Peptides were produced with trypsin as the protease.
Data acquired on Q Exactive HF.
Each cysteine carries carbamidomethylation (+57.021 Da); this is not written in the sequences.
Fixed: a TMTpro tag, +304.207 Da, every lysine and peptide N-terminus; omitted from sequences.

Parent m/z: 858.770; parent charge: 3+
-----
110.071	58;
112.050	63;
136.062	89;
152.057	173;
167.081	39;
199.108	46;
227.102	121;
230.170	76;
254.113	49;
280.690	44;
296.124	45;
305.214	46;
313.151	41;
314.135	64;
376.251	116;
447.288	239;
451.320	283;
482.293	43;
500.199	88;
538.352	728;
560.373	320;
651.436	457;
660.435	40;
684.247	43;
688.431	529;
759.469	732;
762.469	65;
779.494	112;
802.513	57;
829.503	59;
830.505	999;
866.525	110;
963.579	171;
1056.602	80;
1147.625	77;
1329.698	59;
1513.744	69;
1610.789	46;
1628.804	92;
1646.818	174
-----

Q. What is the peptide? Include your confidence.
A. AALQAAPESADDS[+79.9663]PSQLSK
Confidence in the match: 98%

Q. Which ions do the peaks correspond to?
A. {"199.108": "PE-CO internal", "227.102": "PE internal", "296.124": "PES-H2O internal", "305.214": "tag ion", "313.151": "PSQ internal", "314.135": "PES internal", "376.251": "b1", "447.288": "b2", "451.320": "y1", "482.293": "y6++", "500.199": "PESAD internal", "538.352": "y2", "560.373": "b3", "651.436": "y3", "660.435": "a4", "688.431": "b4", "759.469": "b5", "762.469": "y4-NH3", "779.494": "y4", "802.513": "a6", "830.505": "b6", "866.525": "y5", "963.579": "y6", "1056.602": "b8", "1147.625": "y8-H3PO4", "1329.698": "b11", "1513.744": "b13-H3PO4", "1610.789": "b14-H3PO4", "1646.818": "y13-H3PO4"}

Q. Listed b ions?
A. b1, b2, b3, b4, b5, b6, b8 and b11.